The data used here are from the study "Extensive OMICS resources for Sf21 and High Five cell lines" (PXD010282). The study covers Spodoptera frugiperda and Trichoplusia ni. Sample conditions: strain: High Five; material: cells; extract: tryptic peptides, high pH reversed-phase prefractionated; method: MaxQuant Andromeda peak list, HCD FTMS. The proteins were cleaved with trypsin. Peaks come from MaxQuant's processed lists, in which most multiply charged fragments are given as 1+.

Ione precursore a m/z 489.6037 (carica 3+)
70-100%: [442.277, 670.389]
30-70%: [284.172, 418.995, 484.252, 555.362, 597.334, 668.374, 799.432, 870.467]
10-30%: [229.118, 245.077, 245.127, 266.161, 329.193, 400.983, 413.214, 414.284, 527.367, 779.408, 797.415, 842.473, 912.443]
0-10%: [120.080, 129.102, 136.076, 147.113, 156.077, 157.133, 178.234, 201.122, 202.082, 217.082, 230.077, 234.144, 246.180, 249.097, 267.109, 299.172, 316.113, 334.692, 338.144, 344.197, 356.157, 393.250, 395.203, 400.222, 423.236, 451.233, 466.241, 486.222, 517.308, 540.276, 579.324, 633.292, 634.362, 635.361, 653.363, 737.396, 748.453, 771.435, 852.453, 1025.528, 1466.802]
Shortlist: {"RTALLDEAIAEHK": "99%"}
Molecular formula: C63H107N19O21
Explained intensity: 84%
Peak annotations: 129.102 is y1-H2O; 147.113 is y1; 201.122 is int. LD-CO; 217.082 is int. DE-CO; 229.118 is int. LD; 245.077 is int. DE; 249.097 is int. EH-H2O; 266.161 is y2-H2O; 267.109 is int. EH; 284.172 is y2; 299.172 is y5(2+); 316.113 is int. DEA; 329.193 is b3; 334.692 is y6(2+); 338.144 is int. AEH; 395.203 is y3-H2O; 400.222 is b7(2+); 413.214 is y3; 414.284 is a4; 442.277 is b4; 451.233 is int. IAEH; 466.241 is y4-H2O; 484.252 is y4; 527.367 is a5; 555.362 is b5; 579.324 is y5-H2O; 597.334 is y5; 653.363 is b6-NH3; 668.374 is y6; 670.389 is b6; 771.435 is a7; 779.408 is y7-H2O; 797.415 is y7; 799.432 is b7; 842.473 is a8; 852.453 is b8-H2O; 870.467 is b8; 912.443 is y8; 1025.528 is y9; 1466.802 is p